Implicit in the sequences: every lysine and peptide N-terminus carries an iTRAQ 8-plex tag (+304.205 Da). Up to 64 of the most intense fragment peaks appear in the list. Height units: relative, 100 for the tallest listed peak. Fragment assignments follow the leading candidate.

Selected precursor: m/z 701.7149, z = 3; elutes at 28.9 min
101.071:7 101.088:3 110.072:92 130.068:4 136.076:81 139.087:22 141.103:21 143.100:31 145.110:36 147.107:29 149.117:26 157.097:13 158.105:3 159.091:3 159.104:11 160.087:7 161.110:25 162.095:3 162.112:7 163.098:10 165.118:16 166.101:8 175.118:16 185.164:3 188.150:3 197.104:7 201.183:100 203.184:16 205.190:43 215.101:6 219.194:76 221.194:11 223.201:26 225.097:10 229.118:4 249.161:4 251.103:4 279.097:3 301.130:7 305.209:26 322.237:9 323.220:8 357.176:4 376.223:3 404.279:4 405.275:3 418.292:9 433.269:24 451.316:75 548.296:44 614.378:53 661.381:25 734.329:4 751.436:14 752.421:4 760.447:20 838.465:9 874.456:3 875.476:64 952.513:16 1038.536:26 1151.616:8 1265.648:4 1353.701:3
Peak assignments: 110.07 = immonium H, 136.08 = immonium Y, 451.32 = y1, 875.48 = b5, 614.38 = y2, 548.30 = b2, 305.21 = cleaved tag, 1038.54 = b6, 661.38 = b3, 433.27 = b1, 760.45 = b4, 952.51 = y5, 751.44 = y3, 225.10 = internal-SH, 838.47 = y4, 1151.62 = b7, 197.10 = internal-SH-CO, 301.13 = internal-HY, 101.07 = immonium Q, 215.10 = internal-VD, 251.10 = internal-DY-CO, 229.12 = internal-DL, 1265.65 = b8, 405.28 = a1, 376.22 = y3++, 279.10 = internal-DY
Suggested sequence: QDLVDYINSHYK
Posterior probability: 99%
PTMs: only the fixed ones | Monoisotopic mass: 2102.1258 Da | Mass error: -1.4 ppm | Intensity explained: 50% | Bonds covered: 11 of 11 | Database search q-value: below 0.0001 | Protein's organism: Acanthochromis polyacanthus | Residues the ladder does not order: none

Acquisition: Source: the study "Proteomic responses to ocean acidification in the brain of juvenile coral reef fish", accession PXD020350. Taxonomy: Acanthochromis polyacanthus. Conditions of this sample: material: whole brain; time: juvenile, 5 weeks old; extract: protein, tryptic peptides, SCX fractionated; mixed channels: control and elevated CO2 (short-term, long-term, inter-generational) for sensitive and tolerant parental phenotypes. enzyme=trypsin. The instrument used was Q Exactive HF.